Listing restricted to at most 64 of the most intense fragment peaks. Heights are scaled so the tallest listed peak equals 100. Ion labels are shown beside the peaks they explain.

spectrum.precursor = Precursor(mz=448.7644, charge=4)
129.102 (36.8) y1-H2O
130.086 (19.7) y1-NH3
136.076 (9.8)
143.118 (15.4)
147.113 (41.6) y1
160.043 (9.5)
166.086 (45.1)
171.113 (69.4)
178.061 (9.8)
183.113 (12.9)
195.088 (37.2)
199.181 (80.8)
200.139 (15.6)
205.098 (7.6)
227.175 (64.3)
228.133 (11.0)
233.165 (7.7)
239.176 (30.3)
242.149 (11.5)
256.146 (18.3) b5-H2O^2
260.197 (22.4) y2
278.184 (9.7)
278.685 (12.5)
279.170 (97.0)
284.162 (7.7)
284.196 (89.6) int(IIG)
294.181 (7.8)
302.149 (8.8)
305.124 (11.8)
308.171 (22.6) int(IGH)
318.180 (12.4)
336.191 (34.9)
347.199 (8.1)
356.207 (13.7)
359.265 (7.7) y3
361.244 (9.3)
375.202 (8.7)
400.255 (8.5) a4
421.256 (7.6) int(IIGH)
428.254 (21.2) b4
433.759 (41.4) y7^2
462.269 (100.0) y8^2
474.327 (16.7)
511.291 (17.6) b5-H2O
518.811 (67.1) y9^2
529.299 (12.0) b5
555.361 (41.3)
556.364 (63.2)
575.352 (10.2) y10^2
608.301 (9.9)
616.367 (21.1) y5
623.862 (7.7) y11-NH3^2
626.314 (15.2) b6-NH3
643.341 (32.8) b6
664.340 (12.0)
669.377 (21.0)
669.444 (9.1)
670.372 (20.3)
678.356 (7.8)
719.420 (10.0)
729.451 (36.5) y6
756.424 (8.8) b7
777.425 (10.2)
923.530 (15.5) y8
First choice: KIDATNIIGHIQEVLK [confident, 99%]
Error: +1.7 ppm
Share of listed intensity explained: 43%
Backbone bonds with an ion: 11 of 15
From protein: transketolase (PSYICH_LOCUS14143, A0A9P0DD90)
Protein positions: 605-620
Species: Psylliodes chrysocephalus
Specificity: one end was not made by the enzyme

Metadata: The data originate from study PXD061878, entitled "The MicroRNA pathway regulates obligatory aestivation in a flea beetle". organism=Psylliodes chrysocephalus. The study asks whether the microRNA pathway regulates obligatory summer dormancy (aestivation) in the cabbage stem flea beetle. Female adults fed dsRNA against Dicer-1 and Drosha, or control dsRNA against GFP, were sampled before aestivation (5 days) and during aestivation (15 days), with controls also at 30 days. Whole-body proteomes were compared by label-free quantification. Sample conditions: material: whole body, adult females (pool of 4). Proteolysis: trypsin. Instrument: Q Exactive; fragmentation: HCD.